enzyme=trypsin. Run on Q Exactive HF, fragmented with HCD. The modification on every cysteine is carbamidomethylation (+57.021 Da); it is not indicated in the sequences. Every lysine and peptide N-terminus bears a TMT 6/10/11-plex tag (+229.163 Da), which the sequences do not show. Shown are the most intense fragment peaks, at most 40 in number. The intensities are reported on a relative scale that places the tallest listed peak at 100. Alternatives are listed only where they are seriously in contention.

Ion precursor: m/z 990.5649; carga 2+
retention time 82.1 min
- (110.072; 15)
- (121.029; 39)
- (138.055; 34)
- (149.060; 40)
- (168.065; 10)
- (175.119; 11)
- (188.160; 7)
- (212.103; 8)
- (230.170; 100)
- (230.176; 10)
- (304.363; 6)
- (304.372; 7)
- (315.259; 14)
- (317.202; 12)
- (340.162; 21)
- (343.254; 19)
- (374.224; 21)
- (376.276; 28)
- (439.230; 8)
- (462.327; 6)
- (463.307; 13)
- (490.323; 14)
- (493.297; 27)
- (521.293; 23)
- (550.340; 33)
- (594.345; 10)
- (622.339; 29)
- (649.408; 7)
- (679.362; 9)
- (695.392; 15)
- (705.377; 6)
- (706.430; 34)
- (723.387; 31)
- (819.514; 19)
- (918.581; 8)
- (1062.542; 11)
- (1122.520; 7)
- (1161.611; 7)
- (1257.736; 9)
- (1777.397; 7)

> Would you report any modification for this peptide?
No.

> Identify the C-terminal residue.
Lysine [K].

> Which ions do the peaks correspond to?
376.276 = y1, 463.307 = y2, 550.340 = y3, 649.408 = y4, 706.430 = y5, 819.514 = y6, 918.581 = y7, 1257.736 = y10, 317.202 = b1, 374.224 = b2, 521.293 = b3, 622.339 = b4, 723.387 = b5, 1062.542 = b8, 1161.611 = b9, 705.377 = b5-H2O, 493.297 = a3, 594.345 = a4, 695.392 = a5, 212.103 = PN internal, 340.162 = PNQ internal, 439.230 = PNQV internal, 230.170 = whole tag

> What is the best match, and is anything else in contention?
SGFTTPNQVLGVSSK
Match probability: 0.99

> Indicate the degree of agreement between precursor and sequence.
Using the theoretical m/z of 990.5619, one obtains an error of +3.0 ppm.